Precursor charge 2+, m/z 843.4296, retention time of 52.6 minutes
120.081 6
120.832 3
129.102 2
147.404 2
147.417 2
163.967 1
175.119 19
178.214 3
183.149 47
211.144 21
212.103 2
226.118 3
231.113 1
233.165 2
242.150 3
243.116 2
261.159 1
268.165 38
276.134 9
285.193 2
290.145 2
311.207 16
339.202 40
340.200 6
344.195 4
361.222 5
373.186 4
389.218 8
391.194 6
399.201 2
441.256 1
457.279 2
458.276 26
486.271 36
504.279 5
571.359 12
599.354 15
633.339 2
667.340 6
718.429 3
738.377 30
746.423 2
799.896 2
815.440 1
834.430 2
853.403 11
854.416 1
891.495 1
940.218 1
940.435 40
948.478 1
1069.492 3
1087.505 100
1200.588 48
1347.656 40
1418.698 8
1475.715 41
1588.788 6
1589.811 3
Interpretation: PLGAFIFSDAYLTDR, probability 0.99
Modifications: none | Formula: C79H116N18O23 | Theoretical neutral mass: 1684.8461 Da | Explained intensity: 94% | Bond coverage: 14 of 14 | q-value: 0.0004 | Cleavage: one end was not made by the enzyme | Order taken from the database: none
Annotated peaks:
1087.51  y(9)
1200.59  y(10)
183.15  a(2)
1475.72  y(13)
940.44  y(8)
339.20  b(4)
1347.66  y(11)
268.17  b(3)
486.27  b(5)
738.38  y(6)
458.28  a(5)
211.14  b(2)
175.12  y(1)
311.21  a(4)
599.35  b(6)
571.36  a(6)
853.40  y(7)
276.13  internal-GAF
389.22  internal-LGAF
1418.70  y(12)
120.08  imm F
667.34  y(5)
1588.79  y(14)
340.20  b(4) isotope
391.19  y(3)
504.28  y(4)
373.19  y(3)-18
242.15  internal-LGA
1589.81  y(14) isotope
718.43  a(7)
1069.49  y(9)-18
233.17  internal-FI-28
834.43  parent-18(2+)
290.15  y(2)
746.42  b(7)
261.16  internal-FI
815.44  b(8)-18
854.42  y(7) isotope
948.48  b(9)

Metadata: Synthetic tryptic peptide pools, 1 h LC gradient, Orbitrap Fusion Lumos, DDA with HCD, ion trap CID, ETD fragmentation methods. Sample details: run type: standard; material: synthetic tryptic peptide pool. The technique used to fragment the peptides was HCD. Sample: chemically synthesised peptides.